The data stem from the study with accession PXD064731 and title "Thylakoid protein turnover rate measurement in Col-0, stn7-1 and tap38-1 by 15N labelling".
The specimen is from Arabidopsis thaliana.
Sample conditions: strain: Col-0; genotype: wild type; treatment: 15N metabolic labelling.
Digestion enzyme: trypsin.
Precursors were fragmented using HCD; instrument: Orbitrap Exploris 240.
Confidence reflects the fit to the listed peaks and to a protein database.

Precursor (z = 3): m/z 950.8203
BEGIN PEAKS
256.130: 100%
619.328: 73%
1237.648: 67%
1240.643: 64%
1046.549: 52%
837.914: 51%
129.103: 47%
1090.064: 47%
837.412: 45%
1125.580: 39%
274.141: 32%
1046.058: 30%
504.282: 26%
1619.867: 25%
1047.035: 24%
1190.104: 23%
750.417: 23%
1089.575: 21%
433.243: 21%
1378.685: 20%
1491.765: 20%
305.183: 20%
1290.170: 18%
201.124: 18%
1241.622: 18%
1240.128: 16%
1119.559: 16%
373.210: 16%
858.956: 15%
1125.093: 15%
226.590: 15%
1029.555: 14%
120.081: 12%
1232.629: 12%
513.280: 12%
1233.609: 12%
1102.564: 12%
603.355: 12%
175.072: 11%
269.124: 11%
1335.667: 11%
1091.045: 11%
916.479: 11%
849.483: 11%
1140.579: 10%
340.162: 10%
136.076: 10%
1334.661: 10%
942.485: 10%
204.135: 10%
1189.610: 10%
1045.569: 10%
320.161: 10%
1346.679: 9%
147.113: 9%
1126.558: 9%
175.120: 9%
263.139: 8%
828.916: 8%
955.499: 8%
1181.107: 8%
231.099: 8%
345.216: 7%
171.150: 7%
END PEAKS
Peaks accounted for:
- y1 +K, 147.113
- y2 +G, 204.135
- y3 +T, 305.183
- y5 +GA, 433.243
- y6 +A, 504.282
- y7 +V, 603.355
- y8 +F, 750.417
- y9 +V, 849.483
- y13, 1335.667
- b2 +SS, 175.072
- b3 +V, 274.141
- b4 +V, 373.210
- y1-H2O, 129.103
- y12-NH3, 1189.610
- b3-H2O, 256.130
- a4, 345.216
- imm F, 120.081
Rank 1: SSVVTEASPTNLNSKEEDLVFVAGATGK
Chance of being right: 90%
Calculated mass: 2849.4294 Da
Error: +3.4 ppm
Explained intensity: 28%
Bond coverage: 12 of 27
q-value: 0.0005
Precursor neutral mass: 2849.439 Da
Termini: one end was not made by the enzyme